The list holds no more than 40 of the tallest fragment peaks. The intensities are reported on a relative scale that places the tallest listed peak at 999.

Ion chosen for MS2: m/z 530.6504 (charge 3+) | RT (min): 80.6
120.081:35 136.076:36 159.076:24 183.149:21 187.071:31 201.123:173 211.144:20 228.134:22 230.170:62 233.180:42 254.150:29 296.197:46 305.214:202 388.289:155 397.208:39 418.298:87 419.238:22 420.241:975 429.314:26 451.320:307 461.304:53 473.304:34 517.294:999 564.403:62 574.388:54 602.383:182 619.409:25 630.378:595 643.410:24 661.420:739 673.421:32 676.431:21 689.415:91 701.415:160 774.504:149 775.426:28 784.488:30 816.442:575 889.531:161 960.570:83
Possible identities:
#1 [+304.2071]-DPLADLN[-17.0265]IK[+304.2071]: fair
Precursor neutral mass: 1588.929 Da
Assignments: 451.320 (y1); 564.403 (y2); 661.420 (y3); 774.504 (y4); 889.531 (y5); 960.570 (y6); 420.241 (b1); 517.294 (b2); 630.378 (b3); 701.415 (b4); 816.442 (b5); 643.410 (y3-H2O); 602.383 (a3); 673.421 (a4); 159.076 (int(AD-CO)); 183.149 (int(PL-CO)); 187.071 (int(AD)); 211.144 (int(PL)); 397.208 (int(PLAD)); 305.214 (whole tag)

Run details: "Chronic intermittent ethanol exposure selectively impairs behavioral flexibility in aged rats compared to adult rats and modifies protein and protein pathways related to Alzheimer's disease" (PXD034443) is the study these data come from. The sample derives from Rattus norvegicus. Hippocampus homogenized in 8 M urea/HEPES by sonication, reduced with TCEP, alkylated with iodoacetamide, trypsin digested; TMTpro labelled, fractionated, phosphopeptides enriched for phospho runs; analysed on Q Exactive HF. Experimental condition: material: hippocampus; time: aged (70 weeks old at start); tmt mix: ethanol gavage and water gavage rats; fraction: 3. The sample was digested using trypsin. The spectra were recorded on Q Exactive HF.